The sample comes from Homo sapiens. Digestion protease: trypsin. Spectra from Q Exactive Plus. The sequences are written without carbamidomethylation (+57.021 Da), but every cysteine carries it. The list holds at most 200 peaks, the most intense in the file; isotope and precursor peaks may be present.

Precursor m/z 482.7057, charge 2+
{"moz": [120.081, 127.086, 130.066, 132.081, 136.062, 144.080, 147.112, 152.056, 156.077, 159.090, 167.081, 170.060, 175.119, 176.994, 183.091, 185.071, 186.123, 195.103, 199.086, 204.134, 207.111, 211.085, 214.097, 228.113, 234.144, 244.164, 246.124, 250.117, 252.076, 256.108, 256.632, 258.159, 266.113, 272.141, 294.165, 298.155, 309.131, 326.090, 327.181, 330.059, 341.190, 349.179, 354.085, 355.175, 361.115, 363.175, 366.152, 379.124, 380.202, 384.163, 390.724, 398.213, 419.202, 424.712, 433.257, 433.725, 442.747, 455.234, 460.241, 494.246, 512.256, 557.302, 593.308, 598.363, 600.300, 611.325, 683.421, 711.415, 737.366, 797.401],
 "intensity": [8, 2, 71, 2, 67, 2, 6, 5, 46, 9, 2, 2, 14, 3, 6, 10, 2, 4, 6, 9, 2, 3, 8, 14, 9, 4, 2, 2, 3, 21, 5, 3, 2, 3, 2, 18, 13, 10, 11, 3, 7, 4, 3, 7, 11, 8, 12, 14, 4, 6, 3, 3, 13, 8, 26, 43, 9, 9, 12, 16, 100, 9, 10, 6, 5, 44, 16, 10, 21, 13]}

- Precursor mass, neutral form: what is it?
  963.397 Da, the result of (m/z minus 1.00728) times 2.

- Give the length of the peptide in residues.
  Its length is 9 residues.

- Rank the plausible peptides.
  S(+79.97)WVGGGHGK
Chance of being right: 99%

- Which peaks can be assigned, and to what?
  y1	147.112
y2	204.134
y3	341.190
y4	398.213
y5	455.234
y6	512.256
y6++	256.632
y7	611.325
y8	797.401
b2	354.085
y2-H2O	186.123
y4-H2O	380.202
b2-H3PO4	256.108
b3-H3PO4	355.175
a2	326.090
internal GGGH	309.131
imm. W	159.090